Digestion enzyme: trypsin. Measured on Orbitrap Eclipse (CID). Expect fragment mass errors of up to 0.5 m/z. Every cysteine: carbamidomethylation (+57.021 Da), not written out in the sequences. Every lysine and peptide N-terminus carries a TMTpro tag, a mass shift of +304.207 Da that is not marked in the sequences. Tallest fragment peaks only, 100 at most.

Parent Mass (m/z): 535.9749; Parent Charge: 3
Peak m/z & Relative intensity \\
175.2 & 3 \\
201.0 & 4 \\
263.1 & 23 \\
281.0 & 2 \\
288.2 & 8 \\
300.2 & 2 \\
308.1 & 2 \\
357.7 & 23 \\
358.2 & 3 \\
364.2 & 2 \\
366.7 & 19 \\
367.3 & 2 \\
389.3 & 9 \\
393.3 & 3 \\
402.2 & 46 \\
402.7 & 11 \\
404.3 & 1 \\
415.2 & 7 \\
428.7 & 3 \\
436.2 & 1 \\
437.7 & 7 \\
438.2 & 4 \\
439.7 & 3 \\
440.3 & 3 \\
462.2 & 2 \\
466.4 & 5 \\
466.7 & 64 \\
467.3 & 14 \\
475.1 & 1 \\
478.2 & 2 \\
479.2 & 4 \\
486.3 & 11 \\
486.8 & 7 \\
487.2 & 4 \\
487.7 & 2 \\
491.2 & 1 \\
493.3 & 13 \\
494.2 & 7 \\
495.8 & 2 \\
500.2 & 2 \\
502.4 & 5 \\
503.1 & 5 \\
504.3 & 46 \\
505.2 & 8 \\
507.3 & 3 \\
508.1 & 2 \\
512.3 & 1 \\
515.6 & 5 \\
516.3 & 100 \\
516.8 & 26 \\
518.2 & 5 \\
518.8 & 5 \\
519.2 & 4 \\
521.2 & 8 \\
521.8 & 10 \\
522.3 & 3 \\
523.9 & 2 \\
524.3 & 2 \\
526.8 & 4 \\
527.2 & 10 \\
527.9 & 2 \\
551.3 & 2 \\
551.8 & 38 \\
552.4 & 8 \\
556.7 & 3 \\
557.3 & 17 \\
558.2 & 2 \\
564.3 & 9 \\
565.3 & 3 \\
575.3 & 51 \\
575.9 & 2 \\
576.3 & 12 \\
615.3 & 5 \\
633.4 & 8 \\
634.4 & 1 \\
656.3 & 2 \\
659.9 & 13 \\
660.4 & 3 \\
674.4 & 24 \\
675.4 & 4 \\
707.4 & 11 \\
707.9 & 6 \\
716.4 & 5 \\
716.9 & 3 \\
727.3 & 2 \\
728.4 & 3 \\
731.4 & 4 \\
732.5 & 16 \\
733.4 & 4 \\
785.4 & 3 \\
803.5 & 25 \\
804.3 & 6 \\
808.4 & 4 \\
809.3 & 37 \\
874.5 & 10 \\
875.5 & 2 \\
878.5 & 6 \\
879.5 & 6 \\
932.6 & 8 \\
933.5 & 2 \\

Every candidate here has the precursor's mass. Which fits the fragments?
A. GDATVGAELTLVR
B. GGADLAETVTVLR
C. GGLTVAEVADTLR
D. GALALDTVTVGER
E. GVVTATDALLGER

Choice C (GGLTVAEVADTLR).

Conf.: very high
Peak assignments:
mz,ion
175.2,y1
288.2,y2
366.7,b5 2+
389.3,y3
402.2,y7 2+ or b6 2+
437.7,y8 2+
466.7,b7 2+
486.3,y4-H2O
504.3,y4
505.2,y4 isotope
516.3,b8 2+
551.8,b9 2+
557.3,y5-H2O
575.3,y5
615.3,b4-H2O
633.4,b4
634.4,b4 isotope
659.9,b11 2+
674.4,y6
675.4,y6 isotope
707.4,b12-H2O 2+
732.5,b5
733.4,b5 isotope
803.5,y7 or b6
874.5,y8
875.5,y8 isotope
932.6,b7
933.5,b7 isotope